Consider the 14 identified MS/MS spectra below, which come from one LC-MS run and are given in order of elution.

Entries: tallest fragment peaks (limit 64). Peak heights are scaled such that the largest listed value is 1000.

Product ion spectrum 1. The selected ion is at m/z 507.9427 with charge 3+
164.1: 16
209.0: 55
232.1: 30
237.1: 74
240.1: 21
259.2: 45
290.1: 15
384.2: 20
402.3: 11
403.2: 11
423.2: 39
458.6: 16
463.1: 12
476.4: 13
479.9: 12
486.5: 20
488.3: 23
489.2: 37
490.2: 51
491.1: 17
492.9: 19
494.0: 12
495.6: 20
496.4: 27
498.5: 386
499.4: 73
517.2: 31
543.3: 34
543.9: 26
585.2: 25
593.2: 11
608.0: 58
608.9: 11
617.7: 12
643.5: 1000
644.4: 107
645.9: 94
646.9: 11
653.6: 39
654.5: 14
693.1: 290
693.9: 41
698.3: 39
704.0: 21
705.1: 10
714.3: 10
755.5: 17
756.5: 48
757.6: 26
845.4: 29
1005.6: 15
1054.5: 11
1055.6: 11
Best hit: HVAEGVVVVDREGR [high]
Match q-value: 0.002
Labelled peaks:
a2: 209.0
y2: 232.1
b2: 237.1
y4^2: 259.2
y4: 517.2
y10^2: 543.3
y11^2: 608.0
y12^2: 643.5
b12^2: 645.9
y13^2: 693.1

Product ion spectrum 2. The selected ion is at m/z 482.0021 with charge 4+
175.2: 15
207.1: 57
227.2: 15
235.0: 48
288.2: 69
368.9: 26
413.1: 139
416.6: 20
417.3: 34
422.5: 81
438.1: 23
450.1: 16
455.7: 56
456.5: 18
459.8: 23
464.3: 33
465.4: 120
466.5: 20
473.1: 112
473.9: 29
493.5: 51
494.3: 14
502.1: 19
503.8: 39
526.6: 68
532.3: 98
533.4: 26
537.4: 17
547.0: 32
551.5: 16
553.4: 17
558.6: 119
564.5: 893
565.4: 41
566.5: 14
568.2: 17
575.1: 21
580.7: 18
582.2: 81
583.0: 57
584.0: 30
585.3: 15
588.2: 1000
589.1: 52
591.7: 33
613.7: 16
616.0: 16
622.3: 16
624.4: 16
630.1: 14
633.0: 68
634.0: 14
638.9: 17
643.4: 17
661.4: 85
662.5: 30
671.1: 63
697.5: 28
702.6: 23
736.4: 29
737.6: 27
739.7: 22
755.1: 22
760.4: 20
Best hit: YANVHNQKPLVEDELR [high]
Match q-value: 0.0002
Labelled peaks:
a2: 207.1
y2: 288.2
y3: 417.3
b11^3: 422.5
b12^3: 465.4
y4: 532.3
y4 M+1: 533.4
y14-H2O^3 or y14-NH3^3: 558.6
y14^3: 564.5
y15-H2O^3: 582.2
y15^3: 588.2
b11^2: 633.0
y5: 661.4
y5 M+1: 662.5
b12^2: 697.5

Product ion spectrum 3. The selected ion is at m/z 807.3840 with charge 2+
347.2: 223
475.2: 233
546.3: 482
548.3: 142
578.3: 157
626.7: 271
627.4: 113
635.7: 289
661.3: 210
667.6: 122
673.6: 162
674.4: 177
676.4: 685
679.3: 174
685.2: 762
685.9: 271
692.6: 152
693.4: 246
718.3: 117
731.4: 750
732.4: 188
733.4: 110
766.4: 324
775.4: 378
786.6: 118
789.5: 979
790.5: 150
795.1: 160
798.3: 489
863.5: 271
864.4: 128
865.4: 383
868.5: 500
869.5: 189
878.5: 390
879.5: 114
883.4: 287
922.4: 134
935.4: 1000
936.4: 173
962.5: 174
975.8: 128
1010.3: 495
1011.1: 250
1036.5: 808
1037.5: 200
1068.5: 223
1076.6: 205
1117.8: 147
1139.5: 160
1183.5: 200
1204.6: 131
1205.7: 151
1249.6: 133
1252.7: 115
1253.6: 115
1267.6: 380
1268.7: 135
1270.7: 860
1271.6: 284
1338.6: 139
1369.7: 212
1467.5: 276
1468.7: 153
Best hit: MIVSM[Oxidation]TGFGQAQAEK [high]
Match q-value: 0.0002
Labelled peaks:
y3: 347.2
y4: 475.2
y5: 546.3
b5: 578.3
b6-H2O: 661.3
y6: 674.4
b6: 679.3
y13^2: 685.2
b7-H2O: 718.3
y7: 731.4
y7 M+1: 732.4
p-H2O^2: 798.3
b8-H2O: 865.4
y8: 878.5
y8 M+1: 879.5
b8: 883.4
b9-H2O: 922.4
y9: 935.4
y9 M+1: 936.4
y10: 1036.5
y10 M+1: 1037.5
b10: 1068.5
b11: 1139.5
y11: 1183.5
b12-H2O: 1249.6
b12: 1267.6
b12 M+1: 1268.7
y12: 1270.7
y12 M+1: 1271.6
b13: 1338.6
y13: 1369.7
b14: 1467.5
b14 M+1: 1468.7

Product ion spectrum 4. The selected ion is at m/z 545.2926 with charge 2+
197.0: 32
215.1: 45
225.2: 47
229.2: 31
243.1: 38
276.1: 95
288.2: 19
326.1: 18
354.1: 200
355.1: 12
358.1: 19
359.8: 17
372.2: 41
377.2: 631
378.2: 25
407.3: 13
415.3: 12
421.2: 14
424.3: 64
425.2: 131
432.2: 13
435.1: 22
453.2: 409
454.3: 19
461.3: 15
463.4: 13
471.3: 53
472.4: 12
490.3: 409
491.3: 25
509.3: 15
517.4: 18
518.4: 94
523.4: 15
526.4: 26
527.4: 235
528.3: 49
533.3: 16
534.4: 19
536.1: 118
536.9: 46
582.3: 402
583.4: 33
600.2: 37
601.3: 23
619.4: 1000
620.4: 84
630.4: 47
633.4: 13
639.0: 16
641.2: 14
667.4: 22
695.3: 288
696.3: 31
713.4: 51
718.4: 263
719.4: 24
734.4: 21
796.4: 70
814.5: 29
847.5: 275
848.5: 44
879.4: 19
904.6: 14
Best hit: EIEVEITTR [high]
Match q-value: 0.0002
Labelled peaks:
a2: 215.1
b2-H2O: 225.2
b2: 243.1
y2: 276.1
b3-H2O: 354.1
b3-H2O M+1: 355.1
b3: 372.2
y3: 377.2
y3 M+1: 378.2
y7^2: 424.3
b4-H2O: 453.2
b4-H2O M+1: 454.3
b4: 471.3
y4: 490.3
y4 M+1: 491.3
p-H2O^2: 536.1
b5-H2O: 582.3
b5-H2O M+1: 583.4
b5: 600.2
y5: 619.4
y5 M+1: 620.4
b6-H2O: 695.3
b6-H2O M+1: 696.3
b6: 713.4
y6: 718.4
y6 M+1: 719.4
b7-H2O: 796.4
b7: 814.5
y7: 847.5
y7 M+1: 848.5

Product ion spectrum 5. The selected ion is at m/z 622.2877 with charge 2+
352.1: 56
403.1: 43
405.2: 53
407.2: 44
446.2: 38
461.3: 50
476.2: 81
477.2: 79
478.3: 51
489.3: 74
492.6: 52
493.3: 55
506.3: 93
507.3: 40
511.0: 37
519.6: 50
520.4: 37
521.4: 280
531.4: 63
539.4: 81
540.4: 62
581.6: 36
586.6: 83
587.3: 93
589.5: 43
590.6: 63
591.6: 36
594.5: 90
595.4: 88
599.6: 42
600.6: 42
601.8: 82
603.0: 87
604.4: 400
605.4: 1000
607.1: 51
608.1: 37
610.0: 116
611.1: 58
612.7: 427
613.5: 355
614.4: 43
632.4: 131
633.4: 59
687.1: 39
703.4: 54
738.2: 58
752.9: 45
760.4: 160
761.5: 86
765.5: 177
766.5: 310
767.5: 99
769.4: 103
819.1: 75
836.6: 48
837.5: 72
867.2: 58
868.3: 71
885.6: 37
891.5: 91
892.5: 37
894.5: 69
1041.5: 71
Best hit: AMM[Oxidation]QFLEETK [high]
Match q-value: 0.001
Labelled peaks:
b4-NH3: 461.3
y4-NH3: 489.3
y4: 506.3
y4 M+1: 507.3
y8^2: 521.4
b5-H2O: 607.1
y6: 766.5
y6 M+1: 767.5
y7: 894.5
y8: 1041.5

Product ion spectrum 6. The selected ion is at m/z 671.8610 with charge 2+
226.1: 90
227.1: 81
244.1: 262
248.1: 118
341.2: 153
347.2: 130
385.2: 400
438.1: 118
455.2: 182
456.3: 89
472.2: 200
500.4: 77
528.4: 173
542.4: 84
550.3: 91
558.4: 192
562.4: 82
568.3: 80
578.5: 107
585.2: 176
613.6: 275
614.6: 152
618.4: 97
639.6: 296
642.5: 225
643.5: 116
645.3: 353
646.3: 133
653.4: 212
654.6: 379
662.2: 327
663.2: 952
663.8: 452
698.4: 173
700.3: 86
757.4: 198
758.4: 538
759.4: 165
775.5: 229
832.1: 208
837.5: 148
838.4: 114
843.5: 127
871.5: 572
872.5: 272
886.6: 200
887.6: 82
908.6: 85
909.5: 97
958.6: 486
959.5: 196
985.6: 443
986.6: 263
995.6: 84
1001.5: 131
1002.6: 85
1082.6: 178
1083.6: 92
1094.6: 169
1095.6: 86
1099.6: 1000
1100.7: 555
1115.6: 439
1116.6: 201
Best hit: RLDMELINNPK [high]
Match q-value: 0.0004
Labelled peaks:
y2-H2O: 226.1
y2: 244.1
b3: 385.2
y4-NH3: 455.2
y4: 472.2
y5-NH3: 568.3
b5: 645.3
b5 M+1: 646.3
p-H2O^2: 663.2
y6: 698.4
b6: 758.4
b6 M+1: 759.4
a7: 843.5
b7: 871.5
b7 M+1: 872.5
y8: 958.6
y8 M+1: 959.5
b8: 985.6
b8 M+1: 986.6
b9-NH3: 1082.6
b9-NH3 M+1: 1083.6
b9: 1099.6
b9 M+1: 1100.7

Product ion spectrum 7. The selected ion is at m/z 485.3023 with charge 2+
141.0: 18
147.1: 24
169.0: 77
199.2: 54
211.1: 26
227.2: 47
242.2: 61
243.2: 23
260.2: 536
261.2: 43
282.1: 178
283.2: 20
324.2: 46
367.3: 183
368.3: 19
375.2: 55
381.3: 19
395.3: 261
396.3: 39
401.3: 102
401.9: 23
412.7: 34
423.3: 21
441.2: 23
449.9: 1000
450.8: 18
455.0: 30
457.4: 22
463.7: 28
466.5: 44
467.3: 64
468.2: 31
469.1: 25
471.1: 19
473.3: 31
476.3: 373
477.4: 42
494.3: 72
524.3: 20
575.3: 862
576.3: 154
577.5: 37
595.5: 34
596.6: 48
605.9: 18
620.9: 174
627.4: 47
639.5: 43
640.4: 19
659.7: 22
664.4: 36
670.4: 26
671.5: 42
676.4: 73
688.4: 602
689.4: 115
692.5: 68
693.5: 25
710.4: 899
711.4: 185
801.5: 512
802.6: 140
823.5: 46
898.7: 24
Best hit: APLIVTDIK [high]
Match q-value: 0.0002
Labelled peaks:
y1: 147.1
b2: 169.0
y2-H2O: 242.2
y2: 260.2
b3: 282.1
a4: 367.3
y3: 375.2
b4: 395.3
b4 M+1: 396.3
y7^2: 401.3
y8^2: 449.9
b5: 494.3
y5: 575.3
y5 M+1: 576.3
b6: 595.5
y6-H2O: 670.4
y6: 688.4
y6 M+1: 689.4
b7-H2O: 692.5
b7-H2O M+1: 693.5
b7: 710.4
b7 M+1: 711.4
y7: 801.5
y7 M+1: 802.6
b8: 823.5

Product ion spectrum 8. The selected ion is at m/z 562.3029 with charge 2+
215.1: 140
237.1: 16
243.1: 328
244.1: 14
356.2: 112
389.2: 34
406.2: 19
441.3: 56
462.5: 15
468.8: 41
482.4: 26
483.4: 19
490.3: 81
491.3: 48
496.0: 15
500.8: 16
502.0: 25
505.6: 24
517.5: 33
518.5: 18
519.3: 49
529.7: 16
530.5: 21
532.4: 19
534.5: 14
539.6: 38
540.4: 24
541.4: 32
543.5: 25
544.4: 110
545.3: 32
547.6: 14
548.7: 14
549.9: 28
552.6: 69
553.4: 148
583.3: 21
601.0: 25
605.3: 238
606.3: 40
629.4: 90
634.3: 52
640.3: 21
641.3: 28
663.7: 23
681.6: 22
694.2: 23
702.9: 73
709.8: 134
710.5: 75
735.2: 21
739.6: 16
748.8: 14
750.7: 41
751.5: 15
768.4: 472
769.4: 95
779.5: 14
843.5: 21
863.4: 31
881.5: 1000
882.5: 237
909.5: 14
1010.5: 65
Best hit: IELYDTTLR [high]
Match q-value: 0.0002
Labelled peaks:
a2: 215.1
b2: 243.1
b3: 356.2
y3: 389.2
y7^2: 441.3
y4: 490.3
b4: 519.3
p-H2O^2: 553.4
y5: 605.3
b5: 634.3
y6: 768.4
y6 M+1: 769.4
y7-H2O: 863.4
y7: 881.5
y7 M+1: 882.5
y8: 1010.5

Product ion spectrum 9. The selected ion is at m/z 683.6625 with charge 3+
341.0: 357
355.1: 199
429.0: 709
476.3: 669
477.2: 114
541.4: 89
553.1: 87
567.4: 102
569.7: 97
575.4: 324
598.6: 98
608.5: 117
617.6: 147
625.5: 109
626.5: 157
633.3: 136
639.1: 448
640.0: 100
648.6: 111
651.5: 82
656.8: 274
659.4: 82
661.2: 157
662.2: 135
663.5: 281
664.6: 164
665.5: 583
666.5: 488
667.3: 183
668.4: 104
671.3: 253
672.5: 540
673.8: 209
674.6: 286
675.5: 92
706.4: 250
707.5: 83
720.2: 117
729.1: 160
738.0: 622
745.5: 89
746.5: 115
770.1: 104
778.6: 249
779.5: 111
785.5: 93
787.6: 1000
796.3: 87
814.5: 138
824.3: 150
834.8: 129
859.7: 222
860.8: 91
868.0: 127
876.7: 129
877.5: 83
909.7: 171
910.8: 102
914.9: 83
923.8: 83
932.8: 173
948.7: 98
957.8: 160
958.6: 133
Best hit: NAENEKVLDDSQMVPFGR [high]
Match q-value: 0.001
Labelled peaks:
b4: 429.0
y4: 476.3
y4 M+1: 477.2
y5: 575.4
b11^2: 608.5
b12^2: 672.5
y6: 706.4
y6 M+1: 707.5
b13^2: 738.0
y13^2: 746.5
b7: 785.5
b14^2: 787.6
y15^2: 868.0
b16^2: 909.7
y16^2: 932.8

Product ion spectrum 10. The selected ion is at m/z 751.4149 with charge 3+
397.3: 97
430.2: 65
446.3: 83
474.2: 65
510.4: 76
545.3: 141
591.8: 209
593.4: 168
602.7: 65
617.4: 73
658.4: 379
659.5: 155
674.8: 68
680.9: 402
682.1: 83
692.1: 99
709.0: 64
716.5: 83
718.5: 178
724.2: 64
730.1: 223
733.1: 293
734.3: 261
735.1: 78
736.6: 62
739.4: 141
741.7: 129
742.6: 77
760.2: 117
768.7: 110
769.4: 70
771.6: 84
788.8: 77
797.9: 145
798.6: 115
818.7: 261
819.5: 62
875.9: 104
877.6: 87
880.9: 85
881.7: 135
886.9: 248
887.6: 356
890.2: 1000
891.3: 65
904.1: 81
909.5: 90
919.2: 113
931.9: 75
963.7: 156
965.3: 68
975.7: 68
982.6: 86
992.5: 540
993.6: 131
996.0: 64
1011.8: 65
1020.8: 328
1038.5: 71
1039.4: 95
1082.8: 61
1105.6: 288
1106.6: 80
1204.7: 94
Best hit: VINM[Oxidation]PTIKPLDENILVEAAR [fairly high]
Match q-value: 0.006
Labelled peaks:
y4: 446.3
b4: 474.2
y5: 545.3
y6: 658.4
y6 M+1: 659.5
y18^3: 680.9
y19^3: 718.5
b13^2: 741.7
y7: 771.6
b14^2: 797.9
y16^2: 890.2
b16^2: 904.1
y17^2: 963.7
b9-H2O: 992.5
y18^2: 1020.8

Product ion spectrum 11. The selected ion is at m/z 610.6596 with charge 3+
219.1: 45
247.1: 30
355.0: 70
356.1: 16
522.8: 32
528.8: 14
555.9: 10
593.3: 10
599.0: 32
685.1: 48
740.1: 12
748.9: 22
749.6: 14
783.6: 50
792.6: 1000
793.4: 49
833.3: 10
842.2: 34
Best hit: FVSQTDTEVLAHLIEK [fairly high]
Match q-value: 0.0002
Labelled peaks:
a2: 219.1
b2: 247.1
y12^2: 685.1
y13^2: 748.9
y14-H2O^2: 783.6
y14^2: 792.6

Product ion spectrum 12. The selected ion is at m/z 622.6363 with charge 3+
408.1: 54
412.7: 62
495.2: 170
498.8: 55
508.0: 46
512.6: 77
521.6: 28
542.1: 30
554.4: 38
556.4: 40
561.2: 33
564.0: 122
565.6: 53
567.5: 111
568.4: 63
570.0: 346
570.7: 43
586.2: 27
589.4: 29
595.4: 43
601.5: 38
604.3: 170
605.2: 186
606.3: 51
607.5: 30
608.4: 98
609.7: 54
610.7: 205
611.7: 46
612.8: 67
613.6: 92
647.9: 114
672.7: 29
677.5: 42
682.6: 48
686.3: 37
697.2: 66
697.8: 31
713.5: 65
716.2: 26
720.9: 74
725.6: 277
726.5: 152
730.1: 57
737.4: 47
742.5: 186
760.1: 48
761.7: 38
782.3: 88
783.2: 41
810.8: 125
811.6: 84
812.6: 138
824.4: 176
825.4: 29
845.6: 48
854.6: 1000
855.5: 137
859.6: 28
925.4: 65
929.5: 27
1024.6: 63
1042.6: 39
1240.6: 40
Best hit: ELTEVSHFVSEISNM[Oxidation]K [high]
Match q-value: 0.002
Labelled peaks:
y3: 408.1
y4: 495.2
b5-H2O: 554.4
y10^2: 604.3
y5: 608.4
y11^2: 647.9
b13^2: 730.1
y6: 737.4
y14^2: 812.6
y7: 824.4
y7 M+1: 825.4
b9: 1042.6

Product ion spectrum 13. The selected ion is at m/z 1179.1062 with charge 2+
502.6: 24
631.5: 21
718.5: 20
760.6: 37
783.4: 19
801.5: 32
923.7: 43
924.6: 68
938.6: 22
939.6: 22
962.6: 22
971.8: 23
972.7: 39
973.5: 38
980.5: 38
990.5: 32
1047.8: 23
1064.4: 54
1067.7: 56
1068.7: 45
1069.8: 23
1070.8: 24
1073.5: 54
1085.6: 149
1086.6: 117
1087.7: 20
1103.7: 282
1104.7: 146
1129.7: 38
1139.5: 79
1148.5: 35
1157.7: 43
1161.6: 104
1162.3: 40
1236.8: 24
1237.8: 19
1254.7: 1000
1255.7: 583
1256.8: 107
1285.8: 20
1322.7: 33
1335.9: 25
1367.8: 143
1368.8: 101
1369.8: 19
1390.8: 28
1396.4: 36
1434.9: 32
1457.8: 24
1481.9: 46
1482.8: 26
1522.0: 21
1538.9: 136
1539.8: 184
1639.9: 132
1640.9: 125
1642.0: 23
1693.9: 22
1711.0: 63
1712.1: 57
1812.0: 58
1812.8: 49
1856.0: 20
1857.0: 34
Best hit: VIGEFTATGNLPSFYEELITR [high]
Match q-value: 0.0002
Labelled peaks:
y5: 631.5
b7: 718.5
y6: 760.6
b8-H2O: 801.5
y7: 923.7
a10: 962.6
b10-H2O: 972.7
b10: 990.5
b11-H2O: 1085.6
b11: 1103.7
b11 M+1: 1104.7
y20^2: 1129.7
y9: 1157.7
y10-H2O: 1236.8
y10: 1254.7
y10 M+1: 1255.7
y11: 1367.8
y11 M+1: 1368.8
b14: 1434.9
y12: 1481.9
y12 M+1: 1482.8
y13: 1538.9
y14: 1639.9
y14 M+1: 1640.9
y15-NH3: 1693.9
y15: 1711.0
y15 M+1: 1712.1
y16: 1812.0
y16 M+1: 1812.8
b17: 1856.0

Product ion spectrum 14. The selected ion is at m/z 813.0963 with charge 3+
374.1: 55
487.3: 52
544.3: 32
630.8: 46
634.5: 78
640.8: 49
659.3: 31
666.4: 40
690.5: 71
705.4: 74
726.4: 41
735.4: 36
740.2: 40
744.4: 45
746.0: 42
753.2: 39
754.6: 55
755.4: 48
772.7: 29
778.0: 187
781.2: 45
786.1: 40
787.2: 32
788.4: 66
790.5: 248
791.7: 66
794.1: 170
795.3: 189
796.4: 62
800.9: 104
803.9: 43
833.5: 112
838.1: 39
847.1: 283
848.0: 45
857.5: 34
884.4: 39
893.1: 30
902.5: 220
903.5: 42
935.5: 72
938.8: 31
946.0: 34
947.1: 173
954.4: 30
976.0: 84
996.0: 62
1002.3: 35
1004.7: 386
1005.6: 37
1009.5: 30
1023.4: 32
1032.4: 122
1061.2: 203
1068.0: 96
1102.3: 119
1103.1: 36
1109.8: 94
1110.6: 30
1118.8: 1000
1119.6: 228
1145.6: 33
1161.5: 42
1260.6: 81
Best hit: LLDM[Oxidation]GLEPYLVASSVQAFIAQR [fairly high]
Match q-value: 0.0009
Labelled peaks:
y3: 374.1
y4: 487.3
y5: 634.5
b6: 659.3
b12^2: 666.4
y6: 705.4
b7: 788.4
b15-H2O^2: 794.1
y7: 833.5
b17^2: 902.5
b18^2: 976.0
b19^2: 1032.4
b20^2: 1068.0
b10: 1161.5
b11: 1260.6

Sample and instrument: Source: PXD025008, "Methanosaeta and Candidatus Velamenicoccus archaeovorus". Recorded for this sample: run type: fraction series; organism: Methanosaeta and Candidatus Velamenicoccus archaeovorus (enrichment culture); material: cells; medium: methanogenic medium with limonene as carbon source; extract: 10 000 S pellet (10kS cells); fraction: gel slice 01. Protease for the digest: trypsin. Instrument and fragmentation method: LTQ Orbitrap Velos, CID. Fragment masses are of low resolution, good to about 0.5 m/z.